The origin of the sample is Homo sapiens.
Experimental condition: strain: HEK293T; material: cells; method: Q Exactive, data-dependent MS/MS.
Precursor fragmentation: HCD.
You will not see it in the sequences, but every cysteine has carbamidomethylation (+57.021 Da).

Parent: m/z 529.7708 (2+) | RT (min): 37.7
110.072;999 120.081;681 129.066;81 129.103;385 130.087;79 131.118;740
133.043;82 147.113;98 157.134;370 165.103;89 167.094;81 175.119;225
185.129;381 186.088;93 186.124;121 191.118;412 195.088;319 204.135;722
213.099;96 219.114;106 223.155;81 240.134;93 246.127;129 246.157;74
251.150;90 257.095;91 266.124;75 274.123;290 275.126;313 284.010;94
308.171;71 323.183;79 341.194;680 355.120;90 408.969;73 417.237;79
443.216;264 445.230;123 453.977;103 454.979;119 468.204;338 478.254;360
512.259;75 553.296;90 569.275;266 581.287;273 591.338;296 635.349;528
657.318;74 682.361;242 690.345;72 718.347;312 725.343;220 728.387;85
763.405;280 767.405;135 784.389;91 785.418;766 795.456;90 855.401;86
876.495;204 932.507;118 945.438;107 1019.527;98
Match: LCGHLHHGK [high, 99%]
Modifications: only the fixed ones
Theoretical neutral mass: 1057.5240 Da
Precursor mass error: +2.9 ppm
Share of listed intensity explained: 45%
Bond coverage: 6 of 8
From protein: 116 kDa U5 small nuclear ribonucleoprotein component (EFTUD2, Q15029)
Measured neutral mass: 1057.527 Da
Order not fixed by the main ion series: L1-C2, G3-H4
Fragment matches:
110.07: immonium H
129.10: y1-H2O
130.09: y1-NH3
133.04: immonium C(cam)
147.11: y1
186.12: y2-H2O
204.14: y2
246.13: a2
274.12: b2
308.17: internal GHL
323.18: y3-H2O
341.19: y3
355.12: internal CGH
445.23: internal GHLH
468.20: b4
478.25: y4
553.30: a5
581.29: b5
591.34: y5
718.35: b6
785.42: y7
855.40: b7